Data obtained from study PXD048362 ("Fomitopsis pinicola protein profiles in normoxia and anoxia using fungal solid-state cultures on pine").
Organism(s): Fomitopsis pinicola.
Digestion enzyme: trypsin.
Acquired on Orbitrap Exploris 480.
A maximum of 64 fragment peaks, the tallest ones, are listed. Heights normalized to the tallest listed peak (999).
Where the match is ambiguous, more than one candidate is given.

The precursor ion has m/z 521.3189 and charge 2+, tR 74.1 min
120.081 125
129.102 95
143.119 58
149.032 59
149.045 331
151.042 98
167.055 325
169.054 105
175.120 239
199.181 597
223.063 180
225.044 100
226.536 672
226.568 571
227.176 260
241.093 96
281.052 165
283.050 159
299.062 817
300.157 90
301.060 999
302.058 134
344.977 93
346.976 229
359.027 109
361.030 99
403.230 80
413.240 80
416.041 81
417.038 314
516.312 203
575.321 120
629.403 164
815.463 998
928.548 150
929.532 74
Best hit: ILDALLEVR [55%]; alternatively LLGEILLDR [35%]
Peak annotations for the leading candidate: 175.120 y1, 199.181 a2, 227.176 b2, 300.157 internal LDA, 403.230 y3, 413.240 b4, 516.312 y4, 629.403 y5, 815.463 y7, 928.548 y8